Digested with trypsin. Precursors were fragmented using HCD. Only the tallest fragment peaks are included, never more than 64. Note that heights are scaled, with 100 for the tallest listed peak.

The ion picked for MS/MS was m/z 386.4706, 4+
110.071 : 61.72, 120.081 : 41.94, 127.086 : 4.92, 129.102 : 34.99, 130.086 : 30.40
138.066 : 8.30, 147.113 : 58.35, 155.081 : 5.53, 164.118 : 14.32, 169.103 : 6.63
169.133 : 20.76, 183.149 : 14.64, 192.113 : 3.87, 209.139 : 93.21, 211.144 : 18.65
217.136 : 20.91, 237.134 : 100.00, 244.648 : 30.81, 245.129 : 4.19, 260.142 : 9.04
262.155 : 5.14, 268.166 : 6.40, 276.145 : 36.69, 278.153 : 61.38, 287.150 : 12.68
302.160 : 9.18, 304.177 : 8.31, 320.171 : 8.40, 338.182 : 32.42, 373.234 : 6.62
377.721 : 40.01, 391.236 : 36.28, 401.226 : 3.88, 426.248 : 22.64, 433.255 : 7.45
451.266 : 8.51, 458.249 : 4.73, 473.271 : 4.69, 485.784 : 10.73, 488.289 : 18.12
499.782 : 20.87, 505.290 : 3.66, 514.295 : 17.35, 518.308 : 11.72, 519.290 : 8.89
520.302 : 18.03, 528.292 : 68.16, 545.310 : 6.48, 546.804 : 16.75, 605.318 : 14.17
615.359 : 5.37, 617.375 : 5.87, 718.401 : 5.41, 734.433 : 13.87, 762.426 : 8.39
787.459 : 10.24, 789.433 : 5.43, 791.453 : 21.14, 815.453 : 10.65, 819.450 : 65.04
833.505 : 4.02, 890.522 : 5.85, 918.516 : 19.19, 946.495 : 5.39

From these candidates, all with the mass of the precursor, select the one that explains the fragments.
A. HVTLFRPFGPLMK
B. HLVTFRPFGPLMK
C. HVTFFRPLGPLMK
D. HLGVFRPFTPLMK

Answer: A

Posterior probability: 99%
Peaks accounted for: 147.113 -> y1, 278.153 -> y2, 391.236 -> y3, 488.289 -> y4, 244.648 -> y4++, 545.310 -> y5, 789.433 -> y7, 473.271 -> y8++, 546.804 -> y9++, 237.134 -> b2, 338.182 -> b3, 451.266 -> b4, 377.721 -> b6++, 426.248 -> b7++, 499.782 -> b8++, 528.292 -> b9++, 129.102 -> y1-H2O, 130.086 -> y1-NH3, 260.142 -> y2-H2O, 320.171 -> b3-H2O, 433.255 -> b4-H2O, 519.290 -> b9-H2O++, 209.139 -> a2, 127.086 -> internal GP-CO, 155.081 -> internal GP, 183.149 -> internal PL-CO, 211.144 -> internal PL, 245.129 -> internal PF, 268.166 -> internal GPL, 304.177 -> internal FR, 401.226 -> internal FRP, 458.249 -> internal RPFG, 518.308 -> internal TLFR, 110.071 -> imm(H), 120.081 -> imm(F)